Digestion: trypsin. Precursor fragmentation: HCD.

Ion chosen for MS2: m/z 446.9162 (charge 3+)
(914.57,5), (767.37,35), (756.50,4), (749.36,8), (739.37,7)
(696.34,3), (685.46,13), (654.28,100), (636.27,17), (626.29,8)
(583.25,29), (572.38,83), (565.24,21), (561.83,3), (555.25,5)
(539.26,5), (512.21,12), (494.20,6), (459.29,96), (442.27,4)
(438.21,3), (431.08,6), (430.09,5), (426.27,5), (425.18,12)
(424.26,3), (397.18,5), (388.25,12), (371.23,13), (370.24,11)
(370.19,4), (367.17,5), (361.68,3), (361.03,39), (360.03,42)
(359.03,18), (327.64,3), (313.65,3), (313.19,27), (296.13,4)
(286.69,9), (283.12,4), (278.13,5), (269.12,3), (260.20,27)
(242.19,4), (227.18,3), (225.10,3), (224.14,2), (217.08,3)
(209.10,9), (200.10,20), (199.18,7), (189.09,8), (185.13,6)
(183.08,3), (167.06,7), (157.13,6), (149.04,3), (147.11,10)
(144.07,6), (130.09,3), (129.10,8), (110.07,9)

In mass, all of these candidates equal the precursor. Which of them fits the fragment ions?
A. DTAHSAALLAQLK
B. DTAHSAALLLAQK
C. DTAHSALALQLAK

A
Matching the b and y ions to the spectrum gives 17 for A, 15 for B and 13 for C.

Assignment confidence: confident
Peak annotations: {"110.07": "imm(H)", "129.10": "y1-H2O", "130.09": "y1-NH3", "147.11": "y1", "157.13": "int. AL-CO", "185.13": "int. AL", "189.09": "a2", "199.18": "int. LL-CO", "200.10": "int. AQ", "209.10": "int. AH", "217.08": "b2", "225.10": "int. HS", "227.18": "int. LL", "242.19": "y2-H2O", "260.20": "y2", "283.12": "b6-H2O^2+", "286.69": "y5^2+", "296.13": "int. AHS", "313.19": "int. LAQ", "327.64": "b7^2+", "367.17": "int. AHSA", "370.24": "y3-H2O", "371.23": "y3-NH3", "388.25": "y3", "397.18": "a4", "425.18": "b4", "426.27": "int. LLAQ", "459.29": "y4", "494.20": "b5-H2O", "512.21": "b5", "555.25": "a6", "561.83": "y11^2+", "565.24": "b6-H2O", "572.38": "y5", "583.25": "b6", "626.29": "a7", "636.27": "b7-H2O", "654.28": "b7", "685.46": "y6", "739.37": "a8", "749.36": "b8-H2O", "756.50": "y7", "767.37": "b8", "914.57": "y9"}